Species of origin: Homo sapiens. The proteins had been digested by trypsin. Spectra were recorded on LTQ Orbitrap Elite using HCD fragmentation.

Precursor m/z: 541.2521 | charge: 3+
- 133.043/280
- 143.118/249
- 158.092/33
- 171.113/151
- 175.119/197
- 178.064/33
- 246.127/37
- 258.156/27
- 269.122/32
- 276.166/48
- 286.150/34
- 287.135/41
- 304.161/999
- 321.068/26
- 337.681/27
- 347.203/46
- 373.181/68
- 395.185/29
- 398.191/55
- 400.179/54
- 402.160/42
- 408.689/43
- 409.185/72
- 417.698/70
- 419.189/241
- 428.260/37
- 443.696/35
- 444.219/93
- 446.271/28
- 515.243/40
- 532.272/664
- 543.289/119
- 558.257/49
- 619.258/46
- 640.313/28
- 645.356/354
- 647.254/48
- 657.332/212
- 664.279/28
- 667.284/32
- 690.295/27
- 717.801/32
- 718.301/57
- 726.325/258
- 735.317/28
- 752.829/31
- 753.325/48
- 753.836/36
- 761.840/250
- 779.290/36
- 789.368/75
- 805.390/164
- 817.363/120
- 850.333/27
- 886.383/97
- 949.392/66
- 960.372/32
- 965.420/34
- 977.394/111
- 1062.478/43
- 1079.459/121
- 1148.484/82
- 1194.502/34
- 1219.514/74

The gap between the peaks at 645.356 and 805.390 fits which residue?
The gap is 160.034, which matches cysteine (C) with carbamidomethylation, residue mass 160.031.

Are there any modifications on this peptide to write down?
Yep: carbamidomethylation on C7 and carbamidomethylation on C8.

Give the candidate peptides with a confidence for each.
VATRDNC(cam)C(cam)ILDER 0.99

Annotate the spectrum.
175.12  y(1)
304.16  y(2)
419.19  y(3)
532.27  y(4)
645.36  y(5)
805.39  y(6)
965.42  y(7)
1079.46  y(8)
726.33  y(11)++
761.84  y(12)++
171.11  b(2)
428.26  b(4)
543.29  b(5)
657.33  b(6)
817.36  b(7)
409.19  b(7)++
977.39  b(8)
158.09  y(1)-NH3
286.15  y(2)-H2O
287.14  y(2)-NH3
402.16  y(3)-NH3
515.24  y(4)-NH3
667.28  y(10)-NH3++
752.83  y(12)-H2O++
753.33  y(12)-NH3++
400.18  b(7)-H2O++
960.37  b(8)-NH3
143.12  a(2)
789.37  a(7)
949.39  a(8)
258.16  internal-TR
321.07  internal-C(cam)C(cam)
373.18  internal-TRD
444.22  internal-ATRD
133.04  imm C(cam)

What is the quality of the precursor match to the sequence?
m/z (calc) = 541.2522; error = -0.2 ppm.

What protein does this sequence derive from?
Fibrinogen gamma chain (FGG, P02679), residues 28 to 40.

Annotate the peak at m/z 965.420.
For m/z 965.420, the assignment is y(7): the last 7 residues (CCILDER), charge 1+.

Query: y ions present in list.
y1, y2, y3, y4, y5, y6, y7, y8, y11 and y12.